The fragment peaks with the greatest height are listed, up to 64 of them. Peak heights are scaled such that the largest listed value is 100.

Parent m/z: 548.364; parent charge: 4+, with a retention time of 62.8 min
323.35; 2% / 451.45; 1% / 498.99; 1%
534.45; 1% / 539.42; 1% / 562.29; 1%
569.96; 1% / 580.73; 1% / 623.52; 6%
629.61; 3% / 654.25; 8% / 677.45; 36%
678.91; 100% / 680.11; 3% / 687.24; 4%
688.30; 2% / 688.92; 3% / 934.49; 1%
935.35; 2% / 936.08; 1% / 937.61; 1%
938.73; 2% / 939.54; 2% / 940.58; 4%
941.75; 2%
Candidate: (+304.21)-TGEK(+304.21)VAIK(+304.21)K(+304.21) (good, 90%)
Cleavages seen: 1 of 8 | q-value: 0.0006 | From protein: Mitogen-activated protein kinase 13 (Mapk13, Q9Z1B7) | Position in protein: 47-55 | Taxon: Mus musculus | Neutral mass: 2189.427 Da | Residues the ladder does not order: T1-I7
Annotated peaks: 654.25: b7++

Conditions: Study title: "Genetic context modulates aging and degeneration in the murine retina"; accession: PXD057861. Derived from Mus musculus. Sample details: material: retina; mixed conditions: nine mouse strains at 4, 12 and 18 months, both sexes, plus pooled carrier channel. The protease here was trypsin. How were the spectra acquired? On Orbitrap Eclipse, using CID. MS2 resolution: low (0.5 m/z tolerance).